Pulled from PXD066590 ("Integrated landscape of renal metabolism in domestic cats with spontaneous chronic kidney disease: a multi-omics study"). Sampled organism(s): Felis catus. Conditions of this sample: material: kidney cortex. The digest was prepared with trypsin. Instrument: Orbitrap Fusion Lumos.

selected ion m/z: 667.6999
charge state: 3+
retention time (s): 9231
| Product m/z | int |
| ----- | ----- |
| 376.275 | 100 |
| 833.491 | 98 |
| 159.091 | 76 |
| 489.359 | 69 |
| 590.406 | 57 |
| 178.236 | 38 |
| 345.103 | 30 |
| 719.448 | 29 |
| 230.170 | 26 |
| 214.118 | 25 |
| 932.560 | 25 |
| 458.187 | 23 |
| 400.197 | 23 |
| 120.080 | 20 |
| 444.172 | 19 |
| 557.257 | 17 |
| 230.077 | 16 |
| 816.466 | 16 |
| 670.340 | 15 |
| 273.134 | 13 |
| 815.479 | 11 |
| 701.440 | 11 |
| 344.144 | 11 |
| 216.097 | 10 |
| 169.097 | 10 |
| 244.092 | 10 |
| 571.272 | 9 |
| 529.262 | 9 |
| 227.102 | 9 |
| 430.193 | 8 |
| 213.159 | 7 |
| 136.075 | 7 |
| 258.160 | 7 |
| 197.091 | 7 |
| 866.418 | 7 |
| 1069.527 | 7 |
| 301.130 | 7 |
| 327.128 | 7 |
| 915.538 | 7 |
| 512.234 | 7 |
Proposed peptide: VNDDIIVNWVNETLK(+229.16) [99%]
Modified residues: a TMT 6/10/11-plex tag on K15
Monoisotopic mass: 2000.0781 Da
Mass error: -0.1 ppm
Intensity explained: 87%
Backbone bonds with an ion: 10 of 14
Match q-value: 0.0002
Protein match: Lymphocyte cytosolic protein 1 (LCP1, A0ABI7ZKA3)
Protein positions: 640-654
Order not fixed by the main ion series: V1-N2, V7-W9
What each peak is:
immonium W: 159.091
b2-NH3: 197.091
internal IV: 213.159
b2: 214.118
internal NE-CO: 216.097
internal ND: 230.077
intact tag: 230.170
internal NE: 244.092
internal NW-CO: 273.134
internal NW: 301.130
internal DDI: 344.144
internal NDD: 345.103
y1: 376.275
internal VNW: 400.197
b4: 444.172
internal NDDI: 458.187
y2: 489.359
a5: 529.262
b5: 557.257
y3: 590.406
b6: 670.340
y4-H2O: 701.440
y4: 719.448
y5-H2O: 815.479
y5-NH3: 816.466
y5: 833.491
b8-NH3: 866.418
y6-NH3: 915.538
y6: 932.560
b9: 1069.527